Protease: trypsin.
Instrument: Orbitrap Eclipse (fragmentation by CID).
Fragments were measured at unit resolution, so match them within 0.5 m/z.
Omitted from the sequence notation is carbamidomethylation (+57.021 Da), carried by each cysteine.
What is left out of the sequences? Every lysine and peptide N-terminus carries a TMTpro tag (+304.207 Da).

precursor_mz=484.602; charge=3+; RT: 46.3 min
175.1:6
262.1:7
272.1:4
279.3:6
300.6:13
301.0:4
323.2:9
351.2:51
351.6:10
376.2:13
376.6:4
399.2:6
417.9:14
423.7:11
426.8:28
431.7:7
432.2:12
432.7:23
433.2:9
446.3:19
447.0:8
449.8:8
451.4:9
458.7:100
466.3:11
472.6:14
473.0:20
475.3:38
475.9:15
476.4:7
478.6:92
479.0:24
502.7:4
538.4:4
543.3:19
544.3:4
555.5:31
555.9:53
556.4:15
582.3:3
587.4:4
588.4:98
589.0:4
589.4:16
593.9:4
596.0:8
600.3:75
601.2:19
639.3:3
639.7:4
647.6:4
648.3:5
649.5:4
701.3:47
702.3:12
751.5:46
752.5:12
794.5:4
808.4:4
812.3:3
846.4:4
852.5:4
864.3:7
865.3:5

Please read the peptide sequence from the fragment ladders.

Precursor record: m/z 484.602 | charge 3+ | neutral mass 1450.784 Da.

y ions: C-terminus first, starting mass water plus a proton (19.018):
y1 175.1: +156.1 = R
y2 262.1: +87.0 = S
y3 399.2: +137.1 = H
y5 543.3: +144.1 = a gap that fits G + S (order open)
y6 600.3: +57.0 = G
y7 701.3: +101.0 = T
y8 864.3: +163.0 = Y
Intact peptide (MH+) less the final y ion: 587.5 = a gap that fits P + W, after taking off the terminal +304.21 (order open)

b ions, from the N-terminus, starting at a proton (1.007):
b1 376.2: +375.2 = A with the terminal +304.21
b2 475.3: +99.1 = V
b3 588.4: +113.1 = L/I
b4 751.5: +163.1 = Y
b5 852.5: +101.0 = T

Combined: AVLYTG[gap 144.1]HSR. These steps give only the mass of each gap. L = Leu or Ile.

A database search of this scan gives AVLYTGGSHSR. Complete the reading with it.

- GS: calculated 144.053, observed 144.1
The whole peptide comes to 1450.785 Da, against 1450.784 measured.

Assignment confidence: 0.99
Assigned peaks:
* 175.1 = y1
* 262.1 = y2
* 272.1 = y5²⁺
* 300.6 = y6²⁺
* 351.2 = y7²⁺
* 376.2 = b1
* 399.2 = y3
* 417.9 = b5-H2O²⁺
* 423.7 = y8-H2O²⁺
* 426.8 = b5²⁺
* 432.7 = y8²⁺
* 446.3 = b6-H2O²⁺
* 475.3 = b2
* 478.6 = parent-H2O³⁺
* 543.3 = y5
* 544.3 = y5 M+1
* 582.3 = y6-H2O
* 588.4 = b3
* 596.0 = b9²⁺
* 600.3 = y6
* 601.2 = y6 M+1
* 639.3 = b10²⁺
* 701.3 = y7
* 702.3 = y7 M+1
* 751.5 = b4
* 752.5 = b4 M+1
* 846.4 = y8-H2O
* 852.5 = b5
* 864.3 = y8
* 865.3 = y8 M+1